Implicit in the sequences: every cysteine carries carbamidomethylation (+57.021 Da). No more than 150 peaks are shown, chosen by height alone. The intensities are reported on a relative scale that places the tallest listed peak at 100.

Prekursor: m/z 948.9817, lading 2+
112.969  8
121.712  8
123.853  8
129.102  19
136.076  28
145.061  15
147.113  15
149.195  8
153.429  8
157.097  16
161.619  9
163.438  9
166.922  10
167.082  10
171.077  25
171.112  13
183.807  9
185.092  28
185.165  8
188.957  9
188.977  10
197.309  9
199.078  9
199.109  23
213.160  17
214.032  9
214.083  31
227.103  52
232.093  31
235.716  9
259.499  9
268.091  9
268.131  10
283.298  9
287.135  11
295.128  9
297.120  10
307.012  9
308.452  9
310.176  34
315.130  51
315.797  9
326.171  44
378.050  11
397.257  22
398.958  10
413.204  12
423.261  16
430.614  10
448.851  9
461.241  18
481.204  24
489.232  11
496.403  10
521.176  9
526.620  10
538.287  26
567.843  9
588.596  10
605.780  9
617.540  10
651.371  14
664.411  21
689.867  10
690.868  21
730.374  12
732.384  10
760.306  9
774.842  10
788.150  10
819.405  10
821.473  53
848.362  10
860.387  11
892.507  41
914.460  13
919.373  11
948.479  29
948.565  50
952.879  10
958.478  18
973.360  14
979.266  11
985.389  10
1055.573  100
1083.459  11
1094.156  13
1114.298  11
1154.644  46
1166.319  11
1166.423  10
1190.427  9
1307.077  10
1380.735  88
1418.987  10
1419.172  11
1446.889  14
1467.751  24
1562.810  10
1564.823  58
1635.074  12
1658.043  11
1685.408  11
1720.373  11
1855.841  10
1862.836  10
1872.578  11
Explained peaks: y1 +K at 147.113, y2 +Y at 310.176, y3 +L at 423.261, y4 +D at 538.287, y5 +I at 651.371, y7 +GL at 821.473, y8 +A at 892.507, y9 +Y at 1055.573, y10 +V at 1154.644, y12 +PE at 1380.735, y12++ at 690.868, y13 +S at 1467.751, y14 +P at 1564.823, b2 +SG at 145.061, b3 +S at 232.093, y1-H2O at 129.102, b3-H2O at 214.083, b4-H2O at 315.130, PS-CO internal at 157.097, PS-H2O internal at 167.082, GL internal at 171.112, PS internal at 185.092, TP internal at 199.109, PE internal at 227.103, PEV internal at 326.171, SPEV internal at 413.204, PEVY internal at 489.232, imm. Y at 136.076
Putative peptide: SGSTPSPEVYAGLIDLYK - 0.99
Calculated monoisotopic mass: 1895.9517 Da; Share of listed intensity explained: 50%; Neutral mass: 1895.949 Da; Order taken from the database: S1-G2, P7-E8, G12-L13

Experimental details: Sample species: Homo sapiens. Conditions of this sample: clinical group: histologically normal; time: adult; material: B cells; extract: basic reversed-phase peptide fractionation; method: basic reversed-phase fractionation, LTQ Orbitrap Elite; fraction: 17. Fragment ions were generated by HCD.